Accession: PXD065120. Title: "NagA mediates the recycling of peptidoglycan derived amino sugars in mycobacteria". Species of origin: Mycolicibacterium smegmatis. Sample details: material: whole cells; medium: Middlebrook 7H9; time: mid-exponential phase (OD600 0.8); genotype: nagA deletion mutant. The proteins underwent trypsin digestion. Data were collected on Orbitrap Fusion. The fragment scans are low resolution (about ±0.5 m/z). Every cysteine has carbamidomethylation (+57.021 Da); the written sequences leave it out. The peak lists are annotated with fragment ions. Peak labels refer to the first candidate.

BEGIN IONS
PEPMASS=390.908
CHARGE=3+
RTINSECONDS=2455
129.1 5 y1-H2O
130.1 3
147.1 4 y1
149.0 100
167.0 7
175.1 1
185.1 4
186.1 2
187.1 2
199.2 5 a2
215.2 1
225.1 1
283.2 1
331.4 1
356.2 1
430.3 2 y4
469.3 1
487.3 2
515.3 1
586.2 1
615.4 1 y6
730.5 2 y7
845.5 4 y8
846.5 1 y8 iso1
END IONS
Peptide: LLVDDGKVALK
How sure: fairly high
Modifications: none
Theoretical neutral mass: 1169.7020 Da
Explained intensity: 16%
Bond coverage: 5 of 10
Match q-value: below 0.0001
Precursor neutral mass: 1169.702 Da
Order not fixed by the main ion series: L1-V3, G6-K7, V8-L10